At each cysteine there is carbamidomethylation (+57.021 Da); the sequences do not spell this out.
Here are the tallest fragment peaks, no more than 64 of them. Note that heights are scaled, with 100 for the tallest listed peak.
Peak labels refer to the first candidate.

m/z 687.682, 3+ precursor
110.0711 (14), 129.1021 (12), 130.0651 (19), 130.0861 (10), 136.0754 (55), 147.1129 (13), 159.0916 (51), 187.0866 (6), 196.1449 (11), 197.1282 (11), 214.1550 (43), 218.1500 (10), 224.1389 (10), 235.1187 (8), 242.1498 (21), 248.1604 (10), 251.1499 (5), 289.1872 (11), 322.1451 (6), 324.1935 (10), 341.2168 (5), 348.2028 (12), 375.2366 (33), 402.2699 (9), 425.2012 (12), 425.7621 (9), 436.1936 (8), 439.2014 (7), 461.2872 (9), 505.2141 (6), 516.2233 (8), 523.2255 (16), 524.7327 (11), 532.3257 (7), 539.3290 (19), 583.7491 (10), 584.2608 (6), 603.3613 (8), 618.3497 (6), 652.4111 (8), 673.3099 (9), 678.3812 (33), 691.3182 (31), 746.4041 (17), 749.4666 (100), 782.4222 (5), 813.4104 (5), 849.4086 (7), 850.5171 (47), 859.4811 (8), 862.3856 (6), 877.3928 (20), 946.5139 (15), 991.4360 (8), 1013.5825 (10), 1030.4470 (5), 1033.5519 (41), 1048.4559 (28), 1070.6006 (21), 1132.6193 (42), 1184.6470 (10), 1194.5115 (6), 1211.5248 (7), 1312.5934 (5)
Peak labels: y1 +K (147.11) | y2 +A (218.15) | y3 +A (289.19) | y4 +I (402.27) | y5 +H (539.33) | y6 +L (652.41) | y7 +P (749.47) | y7 2+ (375.24) | y8 +T (850.52) | y8 2+ (425.76) | y9 +Y (1013.58) | y10 +G (1070.60) | y11 +N (1184.65) | b5 (436.19) | b6 +S (523.23) | b8 +PA (691.32) | b9 +W (877.39) | b9 2+ (439.20) | b10 +N (991.44) | b11 +G (1048.46) | b11 2+ (524.73) | b12 +Y (1211.52) | y1-H2O (129.10) | y1-NH3 (130.09) | b6-H2O (505.21) | b8-H2O (673.31) | b11-H2O (1030.45) | b11-NH3 2+ (516.22) | b12-NH3 (1194.51) | int PH (235.12) | int LH (251.15) | int PLH (348.20) | int PLHI (461.29) | int PLHIA (532.33) | int PLHIAA (603.36) | immonium H (110.07) | immonium Y (136.08) | immonium W (159.09)
Call: GGSPHSPAWNGYTPLHIAAK
ID confidence: 99%
Calculated mass: 2060.0228 Da
Backbone bonds with an ion: 14 of 19
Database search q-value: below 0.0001
Observed mass: 2060.024 Da
Apparently also in the isolation window: QIVSSIQEQITK (2+), giving b2 (242.15) | y2 (248.16) | b3 (341.22) | y5 (618.35) | y6 (746.40) | y8 (946.51) | y9 (1033.55) | y10 (1132.62)

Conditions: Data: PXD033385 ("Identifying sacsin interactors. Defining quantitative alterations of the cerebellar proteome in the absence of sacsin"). The study covers Homo sapiens and Mus musculus. Experimental condition: strain: C57BL/6; material: cerebellum; genotype: Sacs knockout; extract: whole tissue lysate (8 M urea); method: Orbitrap Exploris 480. Digestion was done with trypsin. Ion dissociation was performed by HCD.